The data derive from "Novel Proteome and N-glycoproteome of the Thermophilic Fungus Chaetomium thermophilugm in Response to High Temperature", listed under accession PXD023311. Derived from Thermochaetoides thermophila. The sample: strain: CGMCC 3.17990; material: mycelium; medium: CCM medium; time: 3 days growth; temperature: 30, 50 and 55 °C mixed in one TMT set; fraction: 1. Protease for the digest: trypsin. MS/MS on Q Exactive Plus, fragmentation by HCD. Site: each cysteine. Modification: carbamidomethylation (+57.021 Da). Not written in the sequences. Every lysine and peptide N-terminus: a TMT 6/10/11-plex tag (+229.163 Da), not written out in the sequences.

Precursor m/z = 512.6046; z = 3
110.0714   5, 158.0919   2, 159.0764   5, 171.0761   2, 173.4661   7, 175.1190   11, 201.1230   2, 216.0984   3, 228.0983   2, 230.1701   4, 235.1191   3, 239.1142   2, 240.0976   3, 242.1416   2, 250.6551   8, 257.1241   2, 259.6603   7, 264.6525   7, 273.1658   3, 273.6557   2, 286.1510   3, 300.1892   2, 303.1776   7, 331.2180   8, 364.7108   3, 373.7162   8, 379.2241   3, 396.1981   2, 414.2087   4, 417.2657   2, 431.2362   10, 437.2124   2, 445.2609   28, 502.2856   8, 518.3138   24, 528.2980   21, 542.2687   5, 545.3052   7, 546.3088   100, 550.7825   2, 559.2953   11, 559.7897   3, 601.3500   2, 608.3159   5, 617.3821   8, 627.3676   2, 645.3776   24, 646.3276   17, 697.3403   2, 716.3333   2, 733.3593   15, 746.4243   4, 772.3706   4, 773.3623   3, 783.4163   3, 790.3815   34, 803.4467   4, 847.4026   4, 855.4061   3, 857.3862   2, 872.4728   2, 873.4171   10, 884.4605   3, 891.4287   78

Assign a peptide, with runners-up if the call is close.
TNTVTGSSQQQR
ID confidence: 99%

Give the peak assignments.
175.1190 = y1, 303.1776 = y2, 431.2362 = y3, 559.2953 = y4, 646.3276 = y5, 733.3593 = y6, 790.3815 = y7, 891.4287 = y8, 331.2180 = b1, 445.2609 = b2, 546.3088 = b3, 645.3776 = b4, 746.4243 = b5, 803.4467 = b6, 158.0919 = y1-NH3, 286.1510 = y2-NH3, 414.2087 = y3-NH3, 542.2687 = y4-NH3, 716.3333 = y6-NH3, 772.3706 = y7-H2O, 873.4171 = y8-H2O, 437.2124 = y8-H2O 2+, 528.2980 = b3-H2O, 627.3676 = b4-H2O, 872.4728 = b7-H2O, 417.2657 = a2, 518.3138 = a3, 617.3821 = a4, 159.0764 = internal TG, 201.1230 = internal TV, 216.0984 = internal NT, 257.1241 = internal QQ, 230.1701 = tag ion

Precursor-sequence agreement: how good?
Error in ppm: +1.1 (calculated m/z 512.6040).